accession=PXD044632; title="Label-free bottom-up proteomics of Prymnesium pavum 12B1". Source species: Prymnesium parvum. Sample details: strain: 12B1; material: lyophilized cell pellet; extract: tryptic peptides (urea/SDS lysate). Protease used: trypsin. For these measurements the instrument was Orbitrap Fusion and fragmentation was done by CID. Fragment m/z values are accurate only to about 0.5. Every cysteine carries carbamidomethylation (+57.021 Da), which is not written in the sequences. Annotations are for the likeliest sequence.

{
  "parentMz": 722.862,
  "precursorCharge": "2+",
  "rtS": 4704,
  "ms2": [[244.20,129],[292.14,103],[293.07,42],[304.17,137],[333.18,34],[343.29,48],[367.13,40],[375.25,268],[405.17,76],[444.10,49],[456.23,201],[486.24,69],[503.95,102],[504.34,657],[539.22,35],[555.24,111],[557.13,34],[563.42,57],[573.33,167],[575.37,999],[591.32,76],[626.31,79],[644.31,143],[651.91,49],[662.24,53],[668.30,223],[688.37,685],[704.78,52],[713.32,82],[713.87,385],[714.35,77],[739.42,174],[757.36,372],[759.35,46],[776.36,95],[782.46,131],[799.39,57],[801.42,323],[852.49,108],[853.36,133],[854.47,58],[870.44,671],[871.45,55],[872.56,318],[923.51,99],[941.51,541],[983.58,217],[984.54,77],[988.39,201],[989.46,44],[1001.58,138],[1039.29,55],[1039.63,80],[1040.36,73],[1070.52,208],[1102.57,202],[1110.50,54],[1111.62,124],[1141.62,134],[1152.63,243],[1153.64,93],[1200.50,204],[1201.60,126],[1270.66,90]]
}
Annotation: [(304.17, "y2"), (343.29, "b4"), (375.25, "y3"), (444.10, "b5"), (486.24, "y4-H2O"), (504.34, "y4"), (555.24, "b6-H2O"), (573.33, "b6"), (575.37, "y5"), (626.31, "b7-H2O"), (644.31, "b7"), (651.91, "y12 2+"), (688.37, "y6"), (713.87, "precursor-H2O 2+"), (739.42, "b8-H2O"), (757.36, "b8"), (801.42, "y7"), (852.49, "b9-H2O"), (870.44, "b9"), (871.45, "b9 M+1"), (872.56, "y8"), (923.51, "b10-H2O"), (941.51, "b10"), (983.58, "y9-H2O"), (1001.58, "y9"), (1070.52, "b11"), (1102.57, "y10"), (1141.62, "b12"), (1270.66, "b13")]
Candidates:
1. AAAETEALLAEAER, confident, 99%
Matched intensity: 69% | Bond coverage: 11 of 13 | Measured neutral mass: 1443.709 Da